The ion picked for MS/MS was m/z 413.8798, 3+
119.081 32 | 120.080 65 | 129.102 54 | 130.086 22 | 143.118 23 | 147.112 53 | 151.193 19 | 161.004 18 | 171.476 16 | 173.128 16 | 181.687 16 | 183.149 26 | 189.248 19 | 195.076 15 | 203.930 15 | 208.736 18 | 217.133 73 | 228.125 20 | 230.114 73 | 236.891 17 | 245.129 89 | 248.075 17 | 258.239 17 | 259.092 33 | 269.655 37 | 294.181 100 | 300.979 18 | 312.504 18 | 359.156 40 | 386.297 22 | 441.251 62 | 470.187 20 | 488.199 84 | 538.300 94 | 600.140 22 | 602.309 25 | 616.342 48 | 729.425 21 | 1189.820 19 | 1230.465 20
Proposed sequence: TQEELTPFFK [very high]
Molecular formula: C58H86N12O18; Theoretical neutral mass: 1238.6183 Da; Explained intensity: 64%; Cleavages seen: 7 of 9; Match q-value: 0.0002; Measured neutral mass: 1238.618 Da; Stretches of unproven order: T1-Q2, L5-T6
Ions assigned: 120.080 [imm F], 129.102 [y1-H2O], 130.086 [y1-NH3], 147.112 [y1], 217.133 [PF-CO internal], 230.114 [b2], 245.129 [PF internal], 259.092 [EE internal], 269.655 [y4^2+], 294.181 [y2], 359.156 [b3], 441.251 [y3], 470.187 [b4-H2O], 488.199 [b4], 538.300 [y4]

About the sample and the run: Protein digestion was performed with trypsin. Note that the instrument was Q Exactive.